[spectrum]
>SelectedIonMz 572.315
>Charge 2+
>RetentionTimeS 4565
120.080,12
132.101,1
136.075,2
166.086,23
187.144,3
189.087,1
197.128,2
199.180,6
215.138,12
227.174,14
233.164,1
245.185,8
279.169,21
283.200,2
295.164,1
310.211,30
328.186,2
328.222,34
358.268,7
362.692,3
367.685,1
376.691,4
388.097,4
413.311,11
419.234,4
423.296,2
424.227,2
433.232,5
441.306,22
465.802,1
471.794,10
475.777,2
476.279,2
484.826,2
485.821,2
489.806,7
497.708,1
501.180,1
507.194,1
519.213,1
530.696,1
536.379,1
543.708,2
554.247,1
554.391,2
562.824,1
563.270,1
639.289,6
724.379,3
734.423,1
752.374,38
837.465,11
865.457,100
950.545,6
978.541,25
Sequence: MRTSYLLLF (0.80); M(+15.99)TRFSLIIF (0.15)
The evidence is split between these peptides.
Precursor neutral mass: 1142.615 Da
Explained peaks (top candidate): y1+ (166.086), y2+ (279.169), b5+ (639.289), b6+ (752.374), b6++ (376.691), b7+ (865.457), b7++ (433.232), b8+ (978.541), b6-H2O++ (367.685), b7-H2O++ (424.227), a6+ (724.379), a7+ (837.465), a8+ (950.545), internal-TS (189.087), internal-LL-CO (199.180), internal-LL (227.174), imm(F) (120.080), imm(Y) (136.075)

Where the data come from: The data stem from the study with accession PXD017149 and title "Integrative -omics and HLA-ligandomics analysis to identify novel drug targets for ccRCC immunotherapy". Organism: Homo sapiens. Sample details: material: tumor tissue; clinical group: clear cell renal cell carcinoma; extract: HLA class I peptides (W6/32 immunoprecipitation). The peptides were not produced by a protease digestion step. The instrument was LTQ Orbitrap, and the fragmentation method was HCD.